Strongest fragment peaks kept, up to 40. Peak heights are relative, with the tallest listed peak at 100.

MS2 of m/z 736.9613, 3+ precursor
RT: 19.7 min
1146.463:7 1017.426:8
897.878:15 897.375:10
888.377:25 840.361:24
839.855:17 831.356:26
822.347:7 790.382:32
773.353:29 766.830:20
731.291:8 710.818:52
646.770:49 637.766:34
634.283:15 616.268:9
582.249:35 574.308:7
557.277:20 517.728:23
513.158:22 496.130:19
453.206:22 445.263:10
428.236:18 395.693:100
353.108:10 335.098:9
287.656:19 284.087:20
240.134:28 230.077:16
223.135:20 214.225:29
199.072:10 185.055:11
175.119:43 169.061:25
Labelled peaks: 175.119: y1, 445.263: y3, 223.135: y3^2+, 574.308: y4, 287.656: y4^2+, 790.382: y6, 395.693: y6^2+, 453.206: y7^2+, 517.728: y8^2+, 582.249: y9^2+, 646.770: y10^2+, 710.818: y11^2+, 839.855: y13^2+, 897.375: y14^2+, 428.236: y3-NH3, 557.277: y4-NH3, 773.353: y6-NH3, 888.377: y7-NH3, 1017.426: y8-NH3, 1146.463: y9-NH3, 637.766: y10-H2O^2+, 766.830: y12-NH3^2+, 169.061: b2-H2O, 284.087: b3-H2O, 513.158: b5-H2O, 731.291: prec-NH3^3+, 230.077: int DN, 840.361: y13^2+ iso1, 897.878: y14^2+ iso1
Possible peptides:
  EGDNDEEKEEEDSEENRR, near certain
Modifications: none
Theoretical neutral mass: 2207.8687 Da
Intensity explained: 81%
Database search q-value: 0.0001
Protein: Myosin tail region-interacting protein MTI1 (BBC1, P47068)
Residues: 398-415
Taxon: Saccharomyces cerevisiae
Measured neutral mass: 2207.862 Da

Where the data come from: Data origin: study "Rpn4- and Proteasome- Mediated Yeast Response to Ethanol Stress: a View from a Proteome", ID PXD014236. The sample was obtained from Saccharomyces cerevisiae. Sample details: medium: YPD. Protease: trypsin. MS used: Q Exactive HF.